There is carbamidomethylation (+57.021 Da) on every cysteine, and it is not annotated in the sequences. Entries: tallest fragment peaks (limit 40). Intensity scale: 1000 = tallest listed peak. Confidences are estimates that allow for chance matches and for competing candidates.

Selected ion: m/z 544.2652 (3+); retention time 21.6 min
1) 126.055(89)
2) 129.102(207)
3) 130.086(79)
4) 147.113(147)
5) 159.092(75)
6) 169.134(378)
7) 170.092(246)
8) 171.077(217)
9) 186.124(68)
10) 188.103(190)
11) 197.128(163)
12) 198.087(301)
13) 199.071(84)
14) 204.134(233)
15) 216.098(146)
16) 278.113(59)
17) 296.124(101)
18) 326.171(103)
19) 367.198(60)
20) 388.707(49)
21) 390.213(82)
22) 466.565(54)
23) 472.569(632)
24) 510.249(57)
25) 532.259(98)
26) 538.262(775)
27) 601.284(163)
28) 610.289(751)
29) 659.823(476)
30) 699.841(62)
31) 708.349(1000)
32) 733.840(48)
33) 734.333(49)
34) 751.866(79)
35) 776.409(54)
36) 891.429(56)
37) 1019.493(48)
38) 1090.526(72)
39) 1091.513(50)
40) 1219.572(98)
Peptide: QSPVEAQDRETWGK [very high]
Formula: C69H107N21O25 | Theoretical neutral mass: 1629.7747 Da | Explained intensity: 89% | Bond coverage: 11 of 13 | Measured neutral mass: 1629.774 Da
Peak annotations: 129.102 -> y(1)-H2O+; 130.086 -> y(1)-NH3+; 147.113 -> y(1)+; 159.092 -> immonium W; 169.134 -> internal PV-CO; 186.124 -> y(2)-H2O+; 188.103 -> a(2)+; 197.128 -> internal PV; 198.087 -> b(2)-H2O+; 199.071 -> b(2)-NH3+; 204.134 -> y(2)+; 216.098 -> b(2)+; 296.124 -> b(3)-NH3+; 326.171 -> internal PVE; 388.707 -> y(6)++; 390.213 -> y(3)+; 472.569 -> y(12)+++; 510.249 -> y(8)++; 538.262 -> precursor-H2O+++; 601.284 -> y(10)-H2O++; 610.289 -> y(10)++; 659.823 -> y(11)++; 699.841 -> y(12)-NH3++; 708.349 -> y(12)++; 733.840 -> b(13)-H2O++; 734.333 -> b(13)-NH3++; 751.866 -> y(13)++; 776.409 -> y(6)+; 891.429 -> y(7)+; 1019.493 -> y(8)+; 1090.526 -> y(9)+; 1219.572 -> y(10)+

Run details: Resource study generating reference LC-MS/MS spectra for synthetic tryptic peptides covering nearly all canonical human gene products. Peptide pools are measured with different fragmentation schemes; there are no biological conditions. Experimental condition: run type: standard. Fragmented by HCD. Material: synthetic peptides.